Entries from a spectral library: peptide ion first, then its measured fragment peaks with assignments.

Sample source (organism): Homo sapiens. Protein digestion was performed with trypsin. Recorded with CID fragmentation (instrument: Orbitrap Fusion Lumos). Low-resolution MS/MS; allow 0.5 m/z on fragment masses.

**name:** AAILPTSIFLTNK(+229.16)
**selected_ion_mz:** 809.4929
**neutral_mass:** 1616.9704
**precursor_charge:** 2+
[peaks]
1251.74 = 10
1250.75 = 75
1249.73 = 24 y9
1243.77 = 9
1230.52 = 14
1129.67 = 16
1080.70 = 11
1043.52 = 8
1028.60 = 10
982.23 = 9
980.28 = 9
968.39 = 18
965.60 = 10
964.59 = 8 y6
955.05 = 8
929.30 = 10
926.37 = 8
925.10 = 14
915.72 = 12
914.60 = 15 b9
907.61 = 8
889.45 = 10
886.06 = 14
881.52 = 17
876.45 = 13
871.02 = 17
854.33 = 11
852.51 = 41
851.48 = 25 y5
850.81 = 16
828.86 = 9
801.05 = 46
793.22 = 16
792.15 = 33
790.23 = 15
789.23 = 13
786.54 = 13
783.19 = 8
781.18 = 12
777.24 = 12
773.54 = 17
769.78 = 13
768.51 = 20
767.41 = 16 b8
766.45 = 10
759.16 = 10
750.52 = 14
749.43 = 11 b8-H2O
744.50 = 10
737.25 = 10
729.64 = 9
722.26 = 12
705.44 = 9 y4 M+1
704.45 = 15 y4
682.29 = 49 y10^2+
643.98 = 8
625.78 = 100 y9^2+
616.86 = 13
592.28 = 9 y3 M+1
591.30 = 22 y3
491.21 = 8 y2 M+1
490.37 = 21 y2
376.23 = 23 y1
369.29 = 9 b4
Assignment confidence: secure

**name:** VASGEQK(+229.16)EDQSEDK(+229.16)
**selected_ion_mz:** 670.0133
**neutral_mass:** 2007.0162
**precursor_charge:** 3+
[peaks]
919.71 = 8 y12^2+
836.36 = 12
783.05 = 21 y9^2+
759.29 = 7 b12^2+
750.86 = 8
745.56 = 7
719.16 = 10
707.36 = 25 y4
664.12 = 14 precursor-H2O^3+
658.29 = 26
657.18 = 9
653.71 = 9
652.56 = 100
651.57 = 27 b10^2+
650.60 = 12
648.84 = 15
647.36 = 10
643.72 = 10
642.36 = 14
641.29 = 8
640.71 = 9
639.44 = 7
638.46 = 89
637.21 = 12
635.80 = 12
634.66 = 28
633.77 = 12
632.97 = 7
632.19 = 7
629.81 = 10
629.11 = 16
627.03 = 6
626.14 = 9
624.67 = 14
622.48 = 7
621.39 = 27
620.21 = 15 y3
616.42 = 6
614.53 = 11
613.61 = 43 y12^3+
612.46 = 12
611.29 = 7
607.37 = 29
601.76 = 11
598.45 = 6
587.24 = 19 b9^2+
584.58 = 17
578.40 = 9
572.04 = 29 b6
565.19 = 6
556.71 = 11
552.50 = 6
541.87 = 8
539.04 = 6
534.66 = 7
530.93 = 6
502.16 = 10
491.18 = 20 y2
432.05 = 19
430.99 = 6
429.92 = 14
409.74 = 8
376.25 = 8 y1
357.31 = 8
Assignment confidence: secure